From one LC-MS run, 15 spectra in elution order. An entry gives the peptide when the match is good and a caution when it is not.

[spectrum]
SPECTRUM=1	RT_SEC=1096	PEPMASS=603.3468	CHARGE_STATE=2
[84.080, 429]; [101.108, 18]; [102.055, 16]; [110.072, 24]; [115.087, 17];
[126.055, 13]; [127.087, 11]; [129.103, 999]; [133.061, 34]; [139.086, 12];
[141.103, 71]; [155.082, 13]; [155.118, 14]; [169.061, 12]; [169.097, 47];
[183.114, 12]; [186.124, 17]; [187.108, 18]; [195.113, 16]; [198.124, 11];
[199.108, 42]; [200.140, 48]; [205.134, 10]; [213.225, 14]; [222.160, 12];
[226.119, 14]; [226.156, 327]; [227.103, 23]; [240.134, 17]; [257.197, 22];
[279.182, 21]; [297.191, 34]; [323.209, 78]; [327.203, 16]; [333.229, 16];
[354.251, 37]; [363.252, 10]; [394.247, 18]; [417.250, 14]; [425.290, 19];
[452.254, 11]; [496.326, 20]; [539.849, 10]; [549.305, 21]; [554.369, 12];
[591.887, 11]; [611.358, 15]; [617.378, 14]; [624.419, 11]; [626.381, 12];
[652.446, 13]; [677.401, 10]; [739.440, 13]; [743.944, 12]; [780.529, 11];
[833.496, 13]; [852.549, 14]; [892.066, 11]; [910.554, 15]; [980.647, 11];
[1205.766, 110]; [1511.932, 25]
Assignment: no reliable match

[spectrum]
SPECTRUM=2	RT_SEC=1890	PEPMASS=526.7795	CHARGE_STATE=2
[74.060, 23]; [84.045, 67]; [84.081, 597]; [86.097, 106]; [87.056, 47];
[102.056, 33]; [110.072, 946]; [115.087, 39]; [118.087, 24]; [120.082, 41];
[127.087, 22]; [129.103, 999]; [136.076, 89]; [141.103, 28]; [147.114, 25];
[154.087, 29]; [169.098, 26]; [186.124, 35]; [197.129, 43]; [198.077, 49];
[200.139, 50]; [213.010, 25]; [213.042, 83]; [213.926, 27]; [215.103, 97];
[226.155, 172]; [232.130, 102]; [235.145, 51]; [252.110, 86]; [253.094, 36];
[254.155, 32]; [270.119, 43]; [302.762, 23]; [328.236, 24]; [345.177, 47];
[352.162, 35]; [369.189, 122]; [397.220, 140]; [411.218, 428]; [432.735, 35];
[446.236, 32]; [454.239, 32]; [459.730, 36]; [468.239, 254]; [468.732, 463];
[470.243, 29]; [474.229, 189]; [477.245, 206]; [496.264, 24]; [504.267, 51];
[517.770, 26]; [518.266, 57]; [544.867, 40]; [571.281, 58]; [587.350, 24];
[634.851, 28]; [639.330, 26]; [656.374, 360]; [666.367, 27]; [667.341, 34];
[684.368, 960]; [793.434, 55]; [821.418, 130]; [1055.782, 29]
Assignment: RTSEPLHNV [fairly high, 90%]
Theoretical neutral mass: 1051.5411 Da
Mass error: +3.2 ppm
Explained intensity: 56%
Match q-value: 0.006
Protein's organism: Homo sapiens
Matched peaks:
74.060 → imm T
84.045 → imm E-18
86.097 → imm L/I
87.056 → imm N
102.056 → imm E
110.072 → imm H
118.087 → y1
215.103 → y2-17
232.130 → y2
252.110 → internal-HN
352.162 → y3-17
369.189 → y3
411.218 → b7^2+
446.236 → a4
459.730 → b8-17^2+
468.239 → b8^2+
474.229 → b4
477.245 → internal-EPLH
517.770 → prec-18^2+
518.266 → prec-17^2+
571.281 → b5
656.374 → a6
666.367 → b6-18
667.341 → b6-17
684.368 → b6
793.434 → a7
821.418 → b7

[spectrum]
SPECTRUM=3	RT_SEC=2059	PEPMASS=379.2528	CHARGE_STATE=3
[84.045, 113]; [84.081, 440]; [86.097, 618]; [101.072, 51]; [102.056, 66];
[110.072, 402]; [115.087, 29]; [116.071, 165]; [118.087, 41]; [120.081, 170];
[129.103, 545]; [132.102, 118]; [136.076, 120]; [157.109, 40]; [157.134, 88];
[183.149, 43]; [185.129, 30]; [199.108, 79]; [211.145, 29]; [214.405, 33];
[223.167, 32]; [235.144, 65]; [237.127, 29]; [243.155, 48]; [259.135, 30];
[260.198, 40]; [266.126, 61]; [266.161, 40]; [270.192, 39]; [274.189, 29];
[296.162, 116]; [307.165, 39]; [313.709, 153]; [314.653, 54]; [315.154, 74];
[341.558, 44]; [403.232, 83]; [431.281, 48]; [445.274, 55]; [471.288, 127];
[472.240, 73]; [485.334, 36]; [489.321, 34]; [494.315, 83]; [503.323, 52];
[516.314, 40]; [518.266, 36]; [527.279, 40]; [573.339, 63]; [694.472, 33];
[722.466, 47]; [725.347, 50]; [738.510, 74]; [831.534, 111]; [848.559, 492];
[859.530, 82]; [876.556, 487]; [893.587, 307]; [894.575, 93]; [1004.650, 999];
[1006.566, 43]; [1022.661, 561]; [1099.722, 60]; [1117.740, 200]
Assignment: RLISRIHKL [medium, 75%]
Matched peaks:
84.081 → imm K-17
86.097 → imm L/I
110.072 → imm H
132.102 → y1
260.198 → y2
266.161 → internal-HK
270.192 → b2
313.709 → b5^2+
494.315 → b8-17^2+
722.466 → b6-17
848.559 → a7
859.530 → b7-17
876.556 → b7
1004.650 → b8

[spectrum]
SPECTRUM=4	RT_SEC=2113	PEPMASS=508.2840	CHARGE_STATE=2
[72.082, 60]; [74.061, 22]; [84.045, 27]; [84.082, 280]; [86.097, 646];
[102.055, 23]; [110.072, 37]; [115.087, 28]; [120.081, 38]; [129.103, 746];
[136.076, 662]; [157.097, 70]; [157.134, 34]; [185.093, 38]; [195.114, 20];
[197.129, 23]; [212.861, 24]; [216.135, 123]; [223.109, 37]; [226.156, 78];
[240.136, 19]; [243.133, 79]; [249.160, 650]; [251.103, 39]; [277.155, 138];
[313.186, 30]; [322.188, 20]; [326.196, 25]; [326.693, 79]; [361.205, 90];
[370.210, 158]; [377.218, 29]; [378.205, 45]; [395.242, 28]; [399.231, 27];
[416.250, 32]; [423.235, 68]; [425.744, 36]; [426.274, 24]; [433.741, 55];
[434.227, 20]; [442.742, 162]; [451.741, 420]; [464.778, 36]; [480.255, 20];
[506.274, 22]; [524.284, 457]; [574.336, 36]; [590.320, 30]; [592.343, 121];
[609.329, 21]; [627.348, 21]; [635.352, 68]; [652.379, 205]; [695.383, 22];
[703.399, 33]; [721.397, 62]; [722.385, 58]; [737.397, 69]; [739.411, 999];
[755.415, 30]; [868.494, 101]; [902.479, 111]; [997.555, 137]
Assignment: IYSKTTRF [high, 99%]
Theoretical neutral mass: 1014.5498 Da
Mass error: +3.6 ppm
Explained intensity: 69%
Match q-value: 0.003
Protein's organism: Homo sapiens
Matched peaks:
74.061 → imm T
84.082 → imm K-17
86.097 → imm L/I
120.081 → imm F
136.076 → imm Y
216.135 → internal-SK
223.109 → internal-YS-28
249.160 → a2
251.103 → internal-YS
277.155 → b2
322.188 → y2
326.693 → y5^2+
361.205 → y6-18^2+
370.210 → y6^2+
423.235 → y3
425.744 → b7^2+
451.741 → y7^2+
506.274 → y4-18
524.284 → y4
635.352 → y5-17
652.379 → y5
721.397 → y6-18
722.385 → y6-17
739.411 → y6
902.479 → y7

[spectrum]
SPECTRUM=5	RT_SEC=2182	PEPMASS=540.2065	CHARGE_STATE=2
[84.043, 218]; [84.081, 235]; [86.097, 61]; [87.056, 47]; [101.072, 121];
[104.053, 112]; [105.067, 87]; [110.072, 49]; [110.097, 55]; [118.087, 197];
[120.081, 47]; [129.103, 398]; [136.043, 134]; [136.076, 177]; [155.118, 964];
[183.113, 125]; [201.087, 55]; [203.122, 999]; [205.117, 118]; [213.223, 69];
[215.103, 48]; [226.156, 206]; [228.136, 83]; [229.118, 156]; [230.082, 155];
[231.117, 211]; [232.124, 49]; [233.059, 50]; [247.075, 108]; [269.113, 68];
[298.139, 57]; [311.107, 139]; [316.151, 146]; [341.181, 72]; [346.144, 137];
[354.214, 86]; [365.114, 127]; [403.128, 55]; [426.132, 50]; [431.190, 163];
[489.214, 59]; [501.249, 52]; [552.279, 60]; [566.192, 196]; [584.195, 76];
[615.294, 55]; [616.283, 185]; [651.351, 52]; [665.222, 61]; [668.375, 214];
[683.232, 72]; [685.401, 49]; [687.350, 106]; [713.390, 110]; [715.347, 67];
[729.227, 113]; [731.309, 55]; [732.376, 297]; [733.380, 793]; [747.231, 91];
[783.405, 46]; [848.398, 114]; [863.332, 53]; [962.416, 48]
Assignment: unidentified

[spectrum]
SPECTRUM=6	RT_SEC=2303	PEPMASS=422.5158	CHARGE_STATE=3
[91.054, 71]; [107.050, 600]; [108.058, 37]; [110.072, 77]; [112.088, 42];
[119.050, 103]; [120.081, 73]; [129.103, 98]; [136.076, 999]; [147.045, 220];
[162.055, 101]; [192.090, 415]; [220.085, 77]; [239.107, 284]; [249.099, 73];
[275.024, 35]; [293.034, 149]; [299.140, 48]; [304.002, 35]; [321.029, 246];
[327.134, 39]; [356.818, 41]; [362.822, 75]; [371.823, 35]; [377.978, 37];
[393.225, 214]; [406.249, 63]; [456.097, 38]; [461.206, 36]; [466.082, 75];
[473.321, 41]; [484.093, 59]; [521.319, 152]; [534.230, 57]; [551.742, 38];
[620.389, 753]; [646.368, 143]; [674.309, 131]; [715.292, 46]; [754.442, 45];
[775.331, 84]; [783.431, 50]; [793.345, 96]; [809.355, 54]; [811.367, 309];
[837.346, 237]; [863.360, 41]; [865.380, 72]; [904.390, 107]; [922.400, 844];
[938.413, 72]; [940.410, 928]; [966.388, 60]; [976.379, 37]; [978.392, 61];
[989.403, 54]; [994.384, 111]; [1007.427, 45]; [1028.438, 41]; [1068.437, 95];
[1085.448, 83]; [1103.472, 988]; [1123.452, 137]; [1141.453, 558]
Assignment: no confident match

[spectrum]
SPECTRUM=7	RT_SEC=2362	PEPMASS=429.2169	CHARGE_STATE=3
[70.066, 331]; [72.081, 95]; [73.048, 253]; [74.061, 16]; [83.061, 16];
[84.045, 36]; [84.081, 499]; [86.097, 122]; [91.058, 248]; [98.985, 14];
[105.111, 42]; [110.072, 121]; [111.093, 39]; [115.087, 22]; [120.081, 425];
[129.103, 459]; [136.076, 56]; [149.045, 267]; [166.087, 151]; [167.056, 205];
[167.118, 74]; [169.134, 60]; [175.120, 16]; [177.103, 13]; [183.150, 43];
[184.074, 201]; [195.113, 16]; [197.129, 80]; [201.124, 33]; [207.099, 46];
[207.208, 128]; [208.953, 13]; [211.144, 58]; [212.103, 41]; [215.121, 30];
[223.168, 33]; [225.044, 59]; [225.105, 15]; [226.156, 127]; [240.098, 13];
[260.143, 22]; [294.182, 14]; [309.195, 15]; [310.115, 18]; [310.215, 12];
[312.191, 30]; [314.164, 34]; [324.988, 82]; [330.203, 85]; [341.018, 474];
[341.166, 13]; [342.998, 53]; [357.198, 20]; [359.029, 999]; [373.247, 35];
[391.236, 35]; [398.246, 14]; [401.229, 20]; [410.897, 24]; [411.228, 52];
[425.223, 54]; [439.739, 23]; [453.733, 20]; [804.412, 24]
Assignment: unidentified

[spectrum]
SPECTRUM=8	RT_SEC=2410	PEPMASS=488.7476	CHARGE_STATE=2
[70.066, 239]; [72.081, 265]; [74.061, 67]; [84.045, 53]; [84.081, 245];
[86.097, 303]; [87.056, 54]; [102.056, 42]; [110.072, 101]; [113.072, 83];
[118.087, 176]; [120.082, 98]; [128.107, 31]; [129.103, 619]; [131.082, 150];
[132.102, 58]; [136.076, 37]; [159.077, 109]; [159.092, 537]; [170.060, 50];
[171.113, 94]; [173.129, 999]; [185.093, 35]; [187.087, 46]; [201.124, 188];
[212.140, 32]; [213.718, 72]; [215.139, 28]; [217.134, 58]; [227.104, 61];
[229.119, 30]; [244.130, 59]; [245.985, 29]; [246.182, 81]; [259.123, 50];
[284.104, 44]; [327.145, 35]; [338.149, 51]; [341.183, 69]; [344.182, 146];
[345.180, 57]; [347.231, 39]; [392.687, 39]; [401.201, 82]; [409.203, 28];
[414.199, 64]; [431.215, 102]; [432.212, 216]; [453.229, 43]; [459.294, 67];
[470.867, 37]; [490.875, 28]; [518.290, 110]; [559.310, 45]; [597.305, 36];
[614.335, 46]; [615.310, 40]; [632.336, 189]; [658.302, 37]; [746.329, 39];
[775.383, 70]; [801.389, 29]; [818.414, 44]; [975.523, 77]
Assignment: GTWNGNTKV [fairly high, 95%]
Theoretical neutral mass: 975.4774 Da
Mass error: +3.3 ppm
Explained intensity: 32%
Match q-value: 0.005
Protein's organism: Homo sapiens
Matched peaks:
72.081 → imm V
74.061 → imm T
84.081 → imm K-17
87.056 → imm N
118.087 → y1
131.082 → a2
159.077 → b2
159.092 → imm W
246.182 → y2
327.145 → b3-18
347.231 → y3
401.201 → y7-17^2+
518.290 → y5
614.335 → y6-18
615.310 → y6-17
632.336 → y6
801.389 → y7-17
818.414 → y7

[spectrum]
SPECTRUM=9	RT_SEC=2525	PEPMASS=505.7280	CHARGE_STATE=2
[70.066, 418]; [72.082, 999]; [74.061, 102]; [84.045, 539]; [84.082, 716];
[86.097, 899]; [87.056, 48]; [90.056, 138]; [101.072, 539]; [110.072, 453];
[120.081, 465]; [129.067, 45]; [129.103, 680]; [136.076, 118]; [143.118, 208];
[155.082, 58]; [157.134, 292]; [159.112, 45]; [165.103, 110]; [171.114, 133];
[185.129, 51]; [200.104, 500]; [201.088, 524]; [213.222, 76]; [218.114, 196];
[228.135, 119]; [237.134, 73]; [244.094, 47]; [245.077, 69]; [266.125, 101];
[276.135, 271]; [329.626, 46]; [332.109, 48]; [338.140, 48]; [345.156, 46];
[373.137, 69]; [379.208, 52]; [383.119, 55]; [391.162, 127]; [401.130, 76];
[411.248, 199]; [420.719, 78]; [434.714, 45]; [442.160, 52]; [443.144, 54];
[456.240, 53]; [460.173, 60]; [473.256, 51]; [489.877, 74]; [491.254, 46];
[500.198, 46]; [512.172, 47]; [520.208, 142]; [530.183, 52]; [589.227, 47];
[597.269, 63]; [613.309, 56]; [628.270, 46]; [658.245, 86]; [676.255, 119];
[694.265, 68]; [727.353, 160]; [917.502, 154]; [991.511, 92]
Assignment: FQDESSVQA [fairly high, 95%]
Theoretical neutral mass: 1009.4353 Da
Mass error: +6.1 ppm
Explained intensity: 42%
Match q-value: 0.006
Protein's organism: Homo sapiens
Matched peaks:
72.082 → imm V
84.045 → imm E-18
90.056 → y1
101.072 → imm Q
120.081 → imm F
200.104 → y2-18
201.088 → y2-17
218.114 → y2
276.135 → b2
332.109 → internal-DES
373.137 → internal-QDE
391.162 → b3
491.254 → y5
520.208 → b4
589.227 → b5-18
676.255 → b6-18
694.265 → b6

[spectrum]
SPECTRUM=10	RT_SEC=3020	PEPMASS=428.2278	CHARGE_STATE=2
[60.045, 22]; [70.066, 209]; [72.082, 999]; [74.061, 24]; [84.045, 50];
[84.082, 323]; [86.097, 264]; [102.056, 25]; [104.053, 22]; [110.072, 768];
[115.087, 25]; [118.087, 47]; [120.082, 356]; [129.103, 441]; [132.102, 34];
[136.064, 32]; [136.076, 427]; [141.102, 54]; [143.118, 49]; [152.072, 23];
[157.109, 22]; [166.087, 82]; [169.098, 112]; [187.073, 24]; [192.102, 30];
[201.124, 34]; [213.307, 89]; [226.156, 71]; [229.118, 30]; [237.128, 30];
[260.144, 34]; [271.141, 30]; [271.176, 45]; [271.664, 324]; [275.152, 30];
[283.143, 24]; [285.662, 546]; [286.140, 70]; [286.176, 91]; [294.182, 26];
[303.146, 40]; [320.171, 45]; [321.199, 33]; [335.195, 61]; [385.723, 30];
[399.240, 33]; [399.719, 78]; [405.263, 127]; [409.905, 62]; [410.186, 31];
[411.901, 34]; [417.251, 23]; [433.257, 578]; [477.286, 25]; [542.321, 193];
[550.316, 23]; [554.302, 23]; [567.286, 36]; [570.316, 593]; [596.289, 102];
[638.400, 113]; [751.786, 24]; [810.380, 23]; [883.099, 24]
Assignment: no confident match

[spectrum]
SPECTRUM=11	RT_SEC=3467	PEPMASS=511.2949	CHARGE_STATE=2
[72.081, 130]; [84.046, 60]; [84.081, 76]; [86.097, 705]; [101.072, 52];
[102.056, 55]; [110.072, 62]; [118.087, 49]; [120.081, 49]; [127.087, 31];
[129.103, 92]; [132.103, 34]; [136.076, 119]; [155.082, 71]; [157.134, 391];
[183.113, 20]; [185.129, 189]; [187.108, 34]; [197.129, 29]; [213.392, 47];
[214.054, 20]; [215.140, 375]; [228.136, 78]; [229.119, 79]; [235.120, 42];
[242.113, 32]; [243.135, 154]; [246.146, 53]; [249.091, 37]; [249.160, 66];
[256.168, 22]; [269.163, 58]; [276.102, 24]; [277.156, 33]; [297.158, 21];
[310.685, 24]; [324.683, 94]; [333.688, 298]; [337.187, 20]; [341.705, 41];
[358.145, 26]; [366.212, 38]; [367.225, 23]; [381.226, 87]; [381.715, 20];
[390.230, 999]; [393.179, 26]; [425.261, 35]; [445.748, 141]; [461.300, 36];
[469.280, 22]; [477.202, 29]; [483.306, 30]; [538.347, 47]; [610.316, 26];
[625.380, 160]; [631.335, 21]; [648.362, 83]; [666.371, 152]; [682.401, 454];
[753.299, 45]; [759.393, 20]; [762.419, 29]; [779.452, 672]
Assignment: LEPGSIRHI [high, 98%]
Theoretical neutral mass: 1020.5716 Da
Mass error: +3.5 ppm
Explained intensity: 62%
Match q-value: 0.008
Protein's organism: Homo sapiens
Matched peaks:
84.046 → imm E-18
86.097 → imm L/I
102.056 → imm E
110.072 → imm H
127.087 → internal-PG-28
132.103 → y1
155.082 → internal-PG
215.140 → a2
242.113 → internal-PGS
243.135 → b2
269.163 → y2
341.705 → y6^2+
381.226 → y7-18^2+
381.715 → y7-17^2+
390.230 → y7^2+
425.261 → y3
445.748 → b8^2+
538.347 → y4
625.380 → y5
648.362 → internal-PGSIRH
682.401 → y6
762.419 → y7-17
779.452 → y7

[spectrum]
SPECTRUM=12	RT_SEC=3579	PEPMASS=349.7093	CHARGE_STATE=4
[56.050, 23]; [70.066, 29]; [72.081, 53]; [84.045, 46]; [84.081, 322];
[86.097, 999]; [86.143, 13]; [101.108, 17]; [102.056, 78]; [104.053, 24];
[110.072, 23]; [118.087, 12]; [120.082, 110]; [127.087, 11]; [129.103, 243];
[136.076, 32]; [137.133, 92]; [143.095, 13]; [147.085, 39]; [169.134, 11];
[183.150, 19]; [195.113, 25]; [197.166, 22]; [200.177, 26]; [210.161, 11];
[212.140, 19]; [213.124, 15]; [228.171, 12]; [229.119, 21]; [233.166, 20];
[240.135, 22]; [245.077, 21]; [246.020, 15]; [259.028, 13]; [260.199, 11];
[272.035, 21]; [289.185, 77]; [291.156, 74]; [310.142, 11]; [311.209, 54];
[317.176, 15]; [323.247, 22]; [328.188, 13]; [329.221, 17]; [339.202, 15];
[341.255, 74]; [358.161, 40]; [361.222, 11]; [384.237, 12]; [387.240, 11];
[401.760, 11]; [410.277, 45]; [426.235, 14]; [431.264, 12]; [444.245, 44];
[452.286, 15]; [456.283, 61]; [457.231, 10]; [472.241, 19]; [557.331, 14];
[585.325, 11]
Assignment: unassigned

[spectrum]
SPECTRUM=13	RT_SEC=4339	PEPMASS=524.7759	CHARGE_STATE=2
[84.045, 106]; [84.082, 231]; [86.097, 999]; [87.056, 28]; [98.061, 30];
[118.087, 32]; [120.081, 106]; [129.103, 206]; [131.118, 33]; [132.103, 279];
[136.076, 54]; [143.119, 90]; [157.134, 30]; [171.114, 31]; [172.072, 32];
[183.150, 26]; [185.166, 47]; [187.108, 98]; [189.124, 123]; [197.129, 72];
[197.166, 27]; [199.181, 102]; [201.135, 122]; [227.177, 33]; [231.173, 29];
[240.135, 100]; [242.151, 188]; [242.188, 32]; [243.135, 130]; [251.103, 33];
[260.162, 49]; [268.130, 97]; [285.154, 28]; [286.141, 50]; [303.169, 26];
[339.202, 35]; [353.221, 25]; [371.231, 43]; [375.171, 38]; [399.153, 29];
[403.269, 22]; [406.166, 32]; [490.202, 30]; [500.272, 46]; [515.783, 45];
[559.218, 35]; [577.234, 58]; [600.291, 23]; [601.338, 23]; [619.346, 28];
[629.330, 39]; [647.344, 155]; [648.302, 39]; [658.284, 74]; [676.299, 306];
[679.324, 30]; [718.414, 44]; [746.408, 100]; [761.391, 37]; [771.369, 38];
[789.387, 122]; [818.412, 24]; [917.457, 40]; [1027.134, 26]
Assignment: KMDDSVLQL [fairly high, 90%]
Theoretical neutral mass: 1047.5270 Da
Mass error: +9.7 ppm
Explained intensity: 54%
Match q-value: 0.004
Protein's organism: Homo sapiens
Matched peaks:
84.045 → imm Q-17
84.082 → imm K-17
86.097 → imm L/I
132.103 → y1
187.108 → internal-SV
242.151 → y2-18
243.135 → y2-17
260.162 → y2
375.171 → b3
490.202 → b4
559.218 → b5-18
577.234 → b5
658.284 → b6-18
676.299 → b6
761.391 → a7
771.369 → b7-18
789.387 → b7
917.457 → b8

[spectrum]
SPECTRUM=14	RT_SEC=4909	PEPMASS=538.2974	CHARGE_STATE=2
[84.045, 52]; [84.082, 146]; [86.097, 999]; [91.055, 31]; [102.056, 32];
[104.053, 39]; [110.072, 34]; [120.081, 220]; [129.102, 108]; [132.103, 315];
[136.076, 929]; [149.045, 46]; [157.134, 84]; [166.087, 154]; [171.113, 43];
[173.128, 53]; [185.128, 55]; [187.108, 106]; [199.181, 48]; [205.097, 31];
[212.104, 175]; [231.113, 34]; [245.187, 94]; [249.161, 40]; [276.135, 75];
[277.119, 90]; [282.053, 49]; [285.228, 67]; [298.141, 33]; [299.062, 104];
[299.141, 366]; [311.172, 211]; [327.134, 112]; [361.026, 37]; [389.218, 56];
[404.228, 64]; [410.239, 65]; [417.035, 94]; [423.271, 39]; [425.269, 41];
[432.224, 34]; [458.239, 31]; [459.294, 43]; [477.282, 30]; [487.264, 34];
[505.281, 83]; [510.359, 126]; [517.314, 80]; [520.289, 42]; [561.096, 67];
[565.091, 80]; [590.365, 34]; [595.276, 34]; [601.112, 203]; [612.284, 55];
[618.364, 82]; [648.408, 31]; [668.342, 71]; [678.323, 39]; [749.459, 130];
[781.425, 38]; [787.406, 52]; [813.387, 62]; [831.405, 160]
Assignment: YYTKGFALL [low, 55%]
Matched peaks:
84.082 → imm K-17
86.097 → imm L/I
120.081 → imm F
132.103 → y1
136.076 → imm Y
157.134 → internal-AL-28
185.128 → internal-AL
205.097 → internal-GF
245.187 → y2
276.135 → internal-GFA
299.141 → a2
327.134 → b2
389.218 → internal-GFAL
404.228 → internal-KGFA
648.408 → y6
749.459 → y7
813.387 → b7-18
831.405 → b7

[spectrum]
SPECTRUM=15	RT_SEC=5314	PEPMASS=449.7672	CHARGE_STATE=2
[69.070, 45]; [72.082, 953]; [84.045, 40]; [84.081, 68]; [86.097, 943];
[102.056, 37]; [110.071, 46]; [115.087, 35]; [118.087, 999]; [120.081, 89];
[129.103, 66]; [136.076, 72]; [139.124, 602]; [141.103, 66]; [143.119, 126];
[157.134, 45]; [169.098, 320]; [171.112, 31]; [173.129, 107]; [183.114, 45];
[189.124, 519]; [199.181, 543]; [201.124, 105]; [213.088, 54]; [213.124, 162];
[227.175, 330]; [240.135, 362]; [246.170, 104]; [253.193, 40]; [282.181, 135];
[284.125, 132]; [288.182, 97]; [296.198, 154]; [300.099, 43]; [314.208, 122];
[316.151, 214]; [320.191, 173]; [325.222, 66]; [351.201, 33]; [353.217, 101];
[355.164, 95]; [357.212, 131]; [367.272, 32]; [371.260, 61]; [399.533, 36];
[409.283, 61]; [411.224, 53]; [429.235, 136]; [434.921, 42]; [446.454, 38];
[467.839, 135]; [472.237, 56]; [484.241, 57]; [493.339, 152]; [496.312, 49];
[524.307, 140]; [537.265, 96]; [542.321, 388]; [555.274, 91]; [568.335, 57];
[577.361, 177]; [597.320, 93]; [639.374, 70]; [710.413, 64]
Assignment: LLSLDPAAV [high, 98%]
Theoretical neutral mass: 897.5171 Da
Mass error: +3.0 ppm
Explained intensity: 68%
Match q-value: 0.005
Protein's organism: Homo sapiens
Matched peaks:
72.082 → imm V
86.097 → imm L/I
118.087 → y1
141.103 → internal-PA-28
169.098 → internal-PA
171.112 → y2-18
173.129 → internal-LS-28
183.114 → internal-LS-18
189.124 → y2
199.181 → a2
201.124 → internal-LS
213.088 → internal-DP
227.175 → b2
240.135 → internal-PAA
284.125 → internal-DPA
296.198 → b3-18
314.208 → b3
316.151 → internal-SLD
355.164 → internal-DPAA
357.212 → y4
409.283 → b4-18
429.235 → internal-LSLD
472.237 → y5
524.307 → b5-18
542.321 → b5
639.374 → b6
710.413 → b7

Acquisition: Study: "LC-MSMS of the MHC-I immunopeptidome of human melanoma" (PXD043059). The material is from Homo sapiens. Recorded for this sample: extract: MHC class I immunoprecipitated peptides. The peptides were analyzed without enzymatic digestion. The instrument was orbitrap.